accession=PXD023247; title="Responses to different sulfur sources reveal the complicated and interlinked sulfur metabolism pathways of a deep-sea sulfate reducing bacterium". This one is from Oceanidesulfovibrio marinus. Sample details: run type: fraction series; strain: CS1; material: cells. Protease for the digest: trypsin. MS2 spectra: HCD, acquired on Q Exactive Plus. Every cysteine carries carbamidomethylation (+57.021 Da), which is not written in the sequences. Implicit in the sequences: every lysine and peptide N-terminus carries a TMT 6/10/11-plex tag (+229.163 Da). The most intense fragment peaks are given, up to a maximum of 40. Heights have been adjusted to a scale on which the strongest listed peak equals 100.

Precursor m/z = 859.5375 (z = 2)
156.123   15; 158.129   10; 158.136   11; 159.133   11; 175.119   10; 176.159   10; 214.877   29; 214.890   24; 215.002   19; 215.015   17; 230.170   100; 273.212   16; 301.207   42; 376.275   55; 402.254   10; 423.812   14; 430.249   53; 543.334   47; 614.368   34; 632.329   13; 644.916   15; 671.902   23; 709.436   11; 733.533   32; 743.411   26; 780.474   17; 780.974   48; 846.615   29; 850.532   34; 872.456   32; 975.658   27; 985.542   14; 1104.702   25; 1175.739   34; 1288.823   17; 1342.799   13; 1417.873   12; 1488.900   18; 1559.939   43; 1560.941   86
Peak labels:
376.28	y1
733.53	y2
846.62	y3
975.66	y4
1104.70	y5
1175.74	y6
1288.82	y7
644.92	y7²⁺
1417.87	y8
709.44	y8²⁺
301.21	b1
430.25	b2
543.33	b3
614.37	b4
743.41	b5
872.46	b6
985.54	b7
1342.80	b8
671.90	b8²⁺
273.21	a1
402.25	a2
850.53	prec-H2O²⁺
230.17	cleaved tag
Sequence: AELAEEIKK
Confidence: very high
Competing matches: n/a
Molecular formula: C69[13C]12H139N14[15N]3O22
Calculated mass: 1717.0594 Da
Cleavages seen: 8 of 8
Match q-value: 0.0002
Source protein: inorganic diphosphatase (DQK91_20870, A0A6M4XCM7)
Position in protein: 230-238
Organism: Oceanidesulfovibrio marinus
Observed mass: 1717.060 Da
Residues whose order the peaks leave open: none